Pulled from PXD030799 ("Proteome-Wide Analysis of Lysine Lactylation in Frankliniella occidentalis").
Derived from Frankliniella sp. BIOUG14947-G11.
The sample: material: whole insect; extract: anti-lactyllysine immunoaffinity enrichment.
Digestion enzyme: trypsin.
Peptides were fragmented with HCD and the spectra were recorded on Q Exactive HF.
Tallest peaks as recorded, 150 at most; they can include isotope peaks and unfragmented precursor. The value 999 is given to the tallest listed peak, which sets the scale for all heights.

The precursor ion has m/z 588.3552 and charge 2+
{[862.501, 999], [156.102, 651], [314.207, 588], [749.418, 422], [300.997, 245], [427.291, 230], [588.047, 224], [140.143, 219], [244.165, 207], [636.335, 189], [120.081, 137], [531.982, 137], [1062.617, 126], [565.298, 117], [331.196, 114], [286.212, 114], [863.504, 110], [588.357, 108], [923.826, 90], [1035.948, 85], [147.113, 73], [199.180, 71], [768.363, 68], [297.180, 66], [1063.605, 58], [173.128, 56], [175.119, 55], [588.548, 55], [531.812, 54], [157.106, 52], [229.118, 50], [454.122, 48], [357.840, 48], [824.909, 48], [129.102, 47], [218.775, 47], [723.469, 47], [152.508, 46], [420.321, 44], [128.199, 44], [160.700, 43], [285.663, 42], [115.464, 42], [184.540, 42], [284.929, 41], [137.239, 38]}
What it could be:
  LK[Lactyl]LLASFSPK 0.90
PTMs: lactylation on K2
Formula: C56H94N12O15
Intensity explained: 58%
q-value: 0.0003
Precursor neutral mass: 1174.696 Da
Order not fixed by the main ion series: S6-F7
Matched peaks: 862.501 y(8)+, 314.207 b(2)+, 749.418 y(7)+, 427.291 b(3)+, 244.165 y(2)+, 636.335 y(6)+, 120.081 F immonium, 1062.617 y(9)+, 565.298 y(5)+, 331.196 y(3)+, 286.212 a(2)+, 863.504 y(8)+ M+1, 588.357 precursor++, 147.113 y(1)+, 297.180 b(2)-NH3+, 531.812 y(9)++, 129.102 y(1)-H2O+